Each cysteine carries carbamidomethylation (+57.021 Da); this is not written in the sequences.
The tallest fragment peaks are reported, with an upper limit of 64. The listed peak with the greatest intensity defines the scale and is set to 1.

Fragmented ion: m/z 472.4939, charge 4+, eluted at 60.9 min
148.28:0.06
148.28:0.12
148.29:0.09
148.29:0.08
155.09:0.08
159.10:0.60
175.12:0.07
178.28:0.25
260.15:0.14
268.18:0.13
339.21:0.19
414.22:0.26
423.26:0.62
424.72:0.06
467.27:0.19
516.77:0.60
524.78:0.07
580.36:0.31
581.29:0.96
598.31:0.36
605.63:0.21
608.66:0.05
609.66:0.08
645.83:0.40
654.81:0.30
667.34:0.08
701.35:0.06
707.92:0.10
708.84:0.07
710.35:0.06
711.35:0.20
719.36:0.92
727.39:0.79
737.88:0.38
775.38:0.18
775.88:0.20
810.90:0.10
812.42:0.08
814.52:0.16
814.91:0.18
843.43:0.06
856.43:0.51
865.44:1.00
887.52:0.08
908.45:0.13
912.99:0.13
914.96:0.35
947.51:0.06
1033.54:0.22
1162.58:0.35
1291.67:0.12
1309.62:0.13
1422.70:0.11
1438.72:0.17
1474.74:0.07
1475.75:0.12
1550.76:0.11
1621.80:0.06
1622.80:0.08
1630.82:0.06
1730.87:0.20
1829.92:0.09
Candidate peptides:
1. HLAQIM[+15.9949]ESIPHSPGPTR (near certain, 99%)
PTMs: oxidation on M6
Calculated monoisotopic mass: 1885.9469 Da
Matched intensity: 66%
Protein's organism: Mus musculus
Residues whose order the peaks leave open: S8-H11, S12-P13, G14-P15
Fragment matches: 155.09 -> c1, 159.10 -> z1, 175.12 -> y1, 260.15 -> z2, 268.18 -> c2, 339.21 -> c3, 414.22 -> z4, 467.27 -> c4, 516.77 -> z10^2+, 580.36 -> c5, 581.29 -> z11^2+, 598.31 -> z6, 645.83 -> c11^2+, 654.81 -> z12^2+, 711.35 -> z13^2+, 727.39 -> c6, 737.88 -> c13^2+, 775.38 -> z14^2+, 775.88 -> z14^2+ iso1, 810.90 -> z15^2+, 814.91 -> c15^2+, 856.43 -> c7, 865.44 -> c16^2+, 1033.54 -> z10+H, 1162.58 -> z11+H, 1309.62 -> z12+H, 1422.70 -> z13+H, 1474.74 -> c13, 1550.76 -> z14+H, 1621.80 -> z15+H, 1622.80 -> z15+H iso1

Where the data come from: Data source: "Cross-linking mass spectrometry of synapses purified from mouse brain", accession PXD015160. The sample derives from Mus musculus. The sample: material: hippocampal synaptosomes; treatment: DSSO cross-linking. Protease used: trypsin. Instrument: LTQ Orbitrap, ETD.